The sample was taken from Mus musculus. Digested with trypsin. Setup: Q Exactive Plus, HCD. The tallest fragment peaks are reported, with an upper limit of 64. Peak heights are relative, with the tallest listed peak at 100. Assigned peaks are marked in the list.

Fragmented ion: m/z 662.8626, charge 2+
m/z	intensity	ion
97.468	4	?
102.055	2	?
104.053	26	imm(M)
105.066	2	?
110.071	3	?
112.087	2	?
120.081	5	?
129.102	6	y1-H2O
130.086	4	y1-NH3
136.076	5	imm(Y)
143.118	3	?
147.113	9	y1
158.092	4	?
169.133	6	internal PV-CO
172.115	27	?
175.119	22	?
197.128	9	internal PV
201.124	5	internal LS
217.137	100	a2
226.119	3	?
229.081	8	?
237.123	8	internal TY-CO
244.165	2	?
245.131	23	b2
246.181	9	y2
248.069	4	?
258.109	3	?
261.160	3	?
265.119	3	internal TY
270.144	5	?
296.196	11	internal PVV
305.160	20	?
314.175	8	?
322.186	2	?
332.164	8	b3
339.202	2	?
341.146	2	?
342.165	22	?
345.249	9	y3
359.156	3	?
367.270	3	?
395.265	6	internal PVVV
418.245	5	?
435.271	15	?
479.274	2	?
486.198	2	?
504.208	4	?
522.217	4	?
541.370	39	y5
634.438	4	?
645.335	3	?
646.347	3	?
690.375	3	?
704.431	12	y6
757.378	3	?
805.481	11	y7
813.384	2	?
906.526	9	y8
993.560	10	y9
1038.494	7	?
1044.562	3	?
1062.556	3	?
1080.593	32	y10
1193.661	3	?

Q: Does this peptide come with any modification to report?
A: No, none.

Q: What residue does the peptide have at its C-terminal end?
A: K = lysine.

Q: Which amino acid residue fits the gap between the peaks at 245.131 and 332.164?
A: The gap is 87.033, which matches serine (S), residue mass 87.032.

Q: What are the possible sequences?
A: MLSSTTYPVVVK (0.99)

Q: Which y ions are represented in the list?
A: y1, y2, y3, y5, y6, y7, y8, y9 and y10.

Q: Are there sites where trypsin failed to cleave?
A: None were missed.

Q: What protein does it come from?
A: Synapsin-1 (Syn1, O88935), residues 258 to 269.